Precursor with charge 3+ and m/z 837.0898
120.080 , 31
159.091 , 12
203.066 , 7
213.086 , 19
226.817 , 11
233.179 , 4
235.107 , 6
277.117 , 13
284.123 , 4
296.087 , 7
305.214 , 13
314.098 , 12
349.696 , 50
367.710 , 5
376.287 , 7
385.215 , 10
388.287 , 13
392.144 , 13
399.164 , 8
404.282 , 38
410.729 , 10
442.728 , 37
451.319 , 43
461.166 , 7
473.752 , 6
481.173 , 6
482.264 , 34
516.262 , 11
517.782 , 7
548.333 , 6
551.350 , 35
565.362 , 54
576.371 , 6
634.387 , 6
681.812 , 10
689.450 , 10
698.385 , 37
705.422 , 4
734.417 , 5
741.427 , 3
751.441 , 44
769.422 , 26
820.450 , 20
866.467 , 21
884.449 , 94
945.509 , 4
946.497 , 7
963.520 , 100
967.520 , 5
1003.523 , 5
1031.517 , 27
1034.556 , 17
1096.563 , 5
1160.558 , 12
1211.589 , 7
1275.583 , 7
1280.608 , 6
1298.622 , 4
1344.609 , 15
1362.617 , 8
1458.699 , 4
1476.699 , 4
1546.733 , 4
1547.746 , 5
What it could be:
#1 [TMTpro]-VFM[Oxidation]ADFEDSLAPDWNK[TMTpro], probability 99%
Elemental formula: C102[13C]14H171N21[15N]4O34S
Calculated monoisotopic mass: 2508.2492 Da
Error: -0.7 ppm
Cleavages seen: 15 of 15
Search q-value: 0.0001
Observed mass: 2508.248 Da
Residues whose order the peaks leave open: none
Peak identities: imm F (120.080), imm W (159.091), int DS (203.066), int PD (213.086), int FE (277.117), int APD (284.123), intact tag (305.214), y3-NH3++ (367.710), a1 (376.287), int DFE (392.144), int PDW (399.164), b1 (404.282), y1 (451.319), y5-NH3++ (473.752), int FM[Oxidation]AD (481.173), y5++ (482.264), y6++ (517.782), y2-NH3 (548.333), b2 (551.350), y2 (565.362), b3-CH4SO (634.387), b3 (698.385), b4-CH4SO (705.422), y3-NH3 (734.417), a4 (741.427), y3 (751.441), b4 (769.422), b5-CH4SO (820.450), y4 (866.467), b5 (884.449), y5-H2O (945.509), y5-NH3 (946.497), y5 (963.520), b6-CH4SO (967.520), a6 (1003.523), b6 (1031.517), y6 (1034.556), b7-CH4SO (1096.563), b7 (1160.558), b8-CH4SO (1211.589), b8 (1275.583), b9-CH4SO (1298.622), b9-H2O (1344.609), b9 (1362.617), b11 (1546.733), b11 13C (1547.746)

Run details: Enzyme used for proteolysis: trypsin. Analysis was carried out on Orbitrap Fusion Lumos.